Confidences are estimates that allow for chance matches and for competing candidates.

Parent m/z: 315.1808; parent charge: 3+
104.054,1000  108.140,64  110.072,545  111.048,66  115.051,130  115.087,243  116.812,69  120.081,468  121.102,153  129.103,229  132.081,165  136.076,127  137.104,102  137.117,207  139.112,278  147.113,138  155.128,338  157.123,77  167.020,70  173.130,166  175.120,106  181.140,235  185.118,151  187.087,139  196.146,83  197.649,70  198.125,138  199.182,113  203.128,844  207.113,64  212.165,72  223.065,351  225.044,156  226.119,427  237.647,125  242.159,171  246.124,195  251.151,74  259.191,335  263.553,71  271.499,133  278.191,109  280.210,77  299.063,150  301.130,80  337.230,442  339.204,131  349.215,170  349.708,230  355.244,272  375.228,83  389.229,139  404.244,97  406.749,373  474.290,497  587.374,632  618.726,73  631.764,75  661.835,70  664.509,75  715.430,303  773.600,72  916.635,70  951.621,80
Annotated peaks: y1 +R(+6) 181.140; y2 +V 280.210; y3 +G 337.230; y4 +H 474.290; y4(2+) 237.647; y5 +L 587.374; y6 +Q 715.430; y7(2+) +P 406.749; y7(3+) 271.499; y6-NH3(2+) 349.708; internal PQL 339.204; immonium M 104.054; immonium H 110.072
Top hit: MPQLHGVR(+6)
Est. probability: 99%
Other possibilities: n/a
Mods: a heavy SILAC label on R8; Explained intensity: 36%; Protein's organism: Homo sapiens; Residues whose order the peaks leave open: none

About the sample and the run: Taxonomy: Homo sapiens. Sample details: strain: SNU-16; material: cells; health: stomach cancer; fraction: fraction 6. Peptides were generated by digestion with trypsin. Acquisition details: instrument Q Exactive, fragmentation HCD.